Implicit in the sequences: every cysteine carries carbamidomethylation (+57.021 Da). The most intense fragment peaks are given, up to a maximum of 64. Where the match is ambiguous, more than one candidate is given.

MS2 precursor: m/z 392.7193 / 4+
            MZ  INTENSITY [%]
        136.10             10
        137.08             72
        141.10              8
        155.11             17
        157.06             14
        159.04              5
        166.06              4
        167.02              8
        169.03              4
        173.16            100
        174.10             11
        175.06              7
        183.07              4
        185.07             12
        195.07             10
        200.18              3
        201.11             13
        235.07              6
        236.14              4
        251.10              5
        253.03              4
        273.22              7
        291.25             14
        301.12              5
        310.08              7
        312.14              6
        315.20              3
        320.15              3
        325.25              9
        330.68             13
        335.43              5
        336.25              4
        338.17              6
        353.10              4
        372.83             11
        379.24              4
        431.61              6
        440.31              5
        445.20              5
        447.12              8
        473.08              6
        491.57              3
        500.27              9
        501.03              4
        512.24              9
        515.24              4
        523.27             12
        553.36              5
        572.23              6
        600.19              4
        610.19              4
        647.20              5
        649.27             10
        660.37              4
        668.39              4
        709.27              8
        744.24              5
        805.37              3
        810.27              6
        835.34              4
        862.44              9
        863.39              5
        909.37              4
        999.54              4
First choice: SLAPSIHGHDYVK[Label:13C(6)15N(2)]K[Label:13C(6)15N(2)]
Confidence: 99%
Molecular formula: C58[13C]12H110N16[15N]4O20; Theoretical neutral mass: 1566.8489 Da; Species: Homo sapiens; Observed mass: 1566.848 Da
Identified fragments:
136.10: immonium Y
137.08: y1-H2O
155.11: y1
173.16: a2
183.07: b2-H2O
201.11: b2
273.22: y2-H2O
291.25: y2
500.27: y8²⁺
553.36: y4
649.27: y11²⁺
668.39: y5
805.37: y6
862.44: y7
863.39: y7+i
999.54: y8

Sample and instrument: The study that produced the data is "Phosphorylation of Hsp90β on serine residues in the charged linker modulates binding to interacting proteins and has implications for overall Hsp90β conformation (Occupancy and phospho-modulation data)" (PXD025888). The sample was obtained from Homo sapiens. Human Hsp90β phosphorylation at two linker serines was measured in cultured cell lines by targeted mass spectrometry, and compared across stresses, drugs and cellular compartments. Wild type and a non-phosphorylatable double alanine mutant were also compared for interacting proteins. Analysis was carried out on Orbitrap Fusion. Fragment tolerance: 0.5 m/z.